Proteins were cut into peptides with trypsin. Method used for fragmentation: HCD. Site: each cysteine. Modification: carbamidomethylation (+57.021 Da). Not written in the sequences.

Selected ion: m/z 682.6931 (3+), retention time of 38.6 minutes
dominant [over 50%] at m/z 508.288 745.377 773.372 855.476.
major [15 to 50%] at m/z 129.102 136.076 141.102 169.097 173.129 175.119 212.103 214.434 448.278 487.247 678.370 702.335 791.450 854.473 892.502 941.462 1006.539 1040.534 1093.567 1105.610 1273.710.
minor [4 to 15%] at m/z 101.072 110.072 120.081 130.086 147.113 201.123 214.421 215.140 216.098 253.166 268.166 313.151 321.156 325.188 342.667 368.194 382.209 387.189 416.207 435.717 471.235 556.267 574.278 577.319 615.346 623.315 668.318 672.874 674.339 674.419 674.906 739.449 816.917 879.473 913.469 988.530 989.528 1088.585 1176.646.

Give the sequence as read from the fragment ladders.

The 3+ precursor ion, m/z 682.6931, has neutral mass 2045.057 Da.

y ladder, starting at 19.018 for water plus a proton, read from the C-terminus:
y1 147.113: +128.095 = K
y 448.278: +301.165 = an unread stretch
y 577.319: +129.041 = E
y 678.370: +101.051 = T
y 791.450: +113.080 = L/I
y 892.502: +101.052 = T
y 1006.539: +114.037 = N
y 1105.610: +99.071 = V
y 1176.646: +71.036 = A
y 1273.710: +97.064 = P
End of the y ladder to MH+: 772.35 = an unread stretch

Start at 1.007 (a proton) and follow the b series from the N-terminus:
b 416.207: +415.200 = an unread stretch
b 487.247: +71.040 = A
b 574.278: +87.031 = S
b 702.335: +128.057 = Q
b 773.372: +71.037 = A
b 941.462: +168.090 = a gap that fits A + P (order open)
b 1040.534: +99.072 = V

Partial sequence: [415.200 Da]ASQAPAVNTLTE[301.165 Da]K. I and L are not distinguished.

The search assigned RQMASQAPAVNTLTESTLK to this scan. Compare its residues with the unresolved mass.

415.200 Da is RQM, whose residues add up to 415.200.
301.165 Da is STL, whose residues add up to 301.164.
The peptide's calculated mass is 2045.058 Da.

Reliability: almost certain, 99%
What each peak is: {"b7": 773.372, "a7": 745.377, "b6": 702.335, "y9": 1006.539, "b9": 941.462, "y6": 678.370, "internal AP": 169.097, "y1-H2O": 129.102, "y7": 791.450, "y8": 892.502, "y12": 1273.710, "internal AP-CO": 141.102, "y10": 1105.610, "y4": 448.278, "b10": 1040.534, "b4": 487.247, "b8++": 435.717, "a9": 913.469, "b7++": 387.189, "a6": 674.339, "b5-H2O": 556.267, "imm(Q)": 101.072, "y1": 147.113, "b5": 574.278, "y1-NH3": 130.086, "internal SQ": 216.098, "y5": 577.319, "internal TL": 215.140, "b6-H2O++": 342.667, "internal PAV": 268.166, "y13++": 672.874, "y11": 1176.646, "internal QAPA": 368.194, "b3": 416.207, "internal PAVN": 382.209, "y10-NH3": 1088.585, "y9-H2O": 988.530, "b9++": 471.235}